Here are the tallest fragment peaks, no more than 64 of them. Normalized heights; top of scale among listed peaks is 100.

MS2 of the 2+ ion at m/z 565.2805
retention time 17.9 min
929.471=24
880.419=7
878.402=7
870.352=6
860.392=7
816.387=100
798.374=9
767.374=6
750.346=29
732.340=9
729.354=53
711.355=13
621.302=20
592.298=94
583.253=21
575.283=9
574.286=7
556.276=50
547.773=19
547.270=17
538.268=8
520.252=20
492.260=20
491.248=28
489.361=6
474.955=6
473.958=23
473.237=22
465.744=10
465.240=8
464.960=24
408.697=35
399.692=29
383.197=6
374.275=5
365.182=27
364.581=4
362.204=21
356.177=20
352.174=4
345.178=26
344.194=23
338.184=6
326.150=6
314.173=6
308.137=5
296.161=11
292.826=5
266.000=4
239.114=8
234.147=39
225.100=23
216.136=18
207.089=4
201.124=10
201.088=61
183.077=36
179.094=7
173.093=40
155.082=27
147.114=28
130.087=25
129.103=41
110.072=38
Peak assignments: imm(H) (110.072); y1-18 (129.103); y1-17 (130.087); y1 (147.114); a2 (173.093); b2-18 (183.077); b2 (201.088); int. LS (201.124); int. SH-18 (207.089); y2-18 (216.136); int. SH (225.100); y2 (234.147); int. HT (239.114); b3-18 (296.161); int. SHT-18 (308.137); b3 (314.173); int. SHT (326.150); int. LSH (338.184); y3-18 (344.194); y3-17 (345.178); y6-18^2 (356.177); y3 (362.204); y6^2 (365.182); b4-18 (383.197); y7-18^2 (399.692); y7^2 (408.697); y8^2 (465.240); y4-18 (473.237); y4 (491.248); b5-18 (520.252); b5 (538.268); parent-18^2 (556.276); y5-18 (574.286); y5 (592.298); b6-18 (621.302); y6 (729.354); b7-18 (750.346); y7-18 (798.374); y7 (816.387); b8-18 (878.402); y8 (929.471)
Putative peptide: EALSHTEQSK
Probability correct: 0.99
Formula: C46H76N14O19
Calculated mass: 1128.5411 Da
Intensity explained: 81%
Protein match: Huntingtin-interacting protein 1-related protein (HIP1R, O75146)
Species: Homo sapiens
Measured neutral mass: 1128.546 Da
Order not shown by the fragments: E1-A2

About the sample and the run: Taxon: Homo sapiens. Peptide fragmentation: HCD.